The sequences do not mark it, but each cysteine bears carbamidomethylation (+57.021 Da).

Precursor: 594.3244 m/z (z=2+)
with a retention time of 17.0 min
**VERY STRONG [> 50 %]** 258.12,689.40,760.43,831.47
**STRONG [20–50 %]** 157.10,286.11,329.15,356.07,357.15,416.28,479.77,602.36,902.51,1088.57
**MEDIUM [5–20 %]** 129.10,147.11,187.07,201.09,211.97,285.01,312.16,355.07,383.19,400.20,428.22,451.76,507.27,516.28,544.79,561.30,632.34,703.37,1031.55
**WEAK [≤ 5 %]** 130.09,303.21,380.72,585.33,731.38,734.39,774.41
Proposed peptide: VGEAAASGELRK, 0.99
Molecular formula: C49H86N16O18 | Precursor error: +3.1 ppm | Intensity explained: 61% | Cleavages seen: 9 of 11 | Protein: 30S ribosomal protein S1 (rpsA, Q57FY6) | Taxon: Brucella abortus | Neutral mass: 1186.634 Da | Stretches of unproven order: G8-L10
Peaks accounted for: 129.10: a2 | 130.09: y1-NH3 | 147.11: y1 | 157.10: b2 | 187.07: internal-GE | 201.09: internal-EA | 303.21: y2 | 380.72: y7++ | 428.22: b5 | 451.76: y9++ | 507.27: y10-H2O++ | 516.28: y10++ | 544.79: y11++ | 602.36: y5 | 689.40: y6 | 760.43: y7 | 831.47: y8 | 902.51: y9 | 1031.55: y10 | 1088.57: y11

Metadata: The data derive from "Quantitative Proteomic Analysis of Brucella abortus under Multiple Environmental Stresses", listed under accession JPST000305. Organism of origin: Brucella abortus. Conditions of this sample: strain: 104-M; material: cells. Proteolysis: trypsin. MS used: Q Exactive.